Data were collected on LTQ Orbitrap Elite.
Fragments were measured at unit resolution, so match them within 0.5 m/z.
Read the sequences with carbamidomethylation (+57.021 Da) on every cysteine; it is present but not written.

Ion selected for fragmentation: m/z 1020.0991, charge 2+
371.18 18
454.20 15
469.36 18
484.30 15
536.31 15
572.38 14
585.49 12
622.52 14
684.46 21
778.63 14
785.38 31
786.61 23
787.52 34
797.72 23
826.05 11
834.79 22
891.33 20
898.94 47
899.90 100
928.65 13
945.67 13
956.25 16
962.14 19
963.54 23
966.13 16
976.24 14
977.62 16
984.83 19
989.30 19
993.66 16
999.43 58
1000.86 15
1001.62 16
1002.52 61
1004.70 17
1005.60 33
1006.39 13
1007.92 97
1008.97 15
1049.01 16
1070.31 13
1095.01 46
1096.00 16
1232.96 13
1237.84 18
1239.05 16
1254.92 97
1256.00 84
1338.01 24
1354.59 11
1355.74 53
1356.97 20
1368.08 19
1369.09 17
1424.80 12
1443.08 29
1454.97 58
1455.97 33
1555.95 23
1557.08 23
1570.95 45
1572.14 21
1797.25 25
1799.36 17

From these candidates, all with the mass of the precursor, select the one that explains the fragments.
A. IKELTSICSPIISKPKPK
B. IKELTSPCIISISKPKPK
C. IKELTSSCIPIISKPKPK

A, i.e. IKELTSICSPIISKPKPK. Matches among the b and y ions: 22 for A, 17 for B and 18 for C.

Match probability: 99%
Fragment matches: {"b3": 371.18, "y4": 469.36, "b4": 484.30, "b5": 585.49, "y6": 684.46, "y14++": 778.63, "b7": 785.38, "y7": 797.72, "b16++": 898.94, "y16++": 899.90, "b8-NH3": 928.65, "b8": 945.67, "a9": 1004.70, "y9": 1007.92, "y9 isotope": 1008.97, "y10": 1095.01, "y10 isotope": 1096.00, "y11-NH3": 1237.84, "y11": 1254.92, "y11 isotope": 1256.00, "b12-H2O": 1338.01, "b12": 1355.74, "y12": 1368.08, "y12 isotope": 1369.09, "b13-H2O": 1424.80, "b13": 1443.08, "y13": 1454.97, "y13 isotope": 1455.97, "y14": 1555.95, "y14 isotope": 1557.08, "b14": 1570.95, "b14 isotope": 1572.14}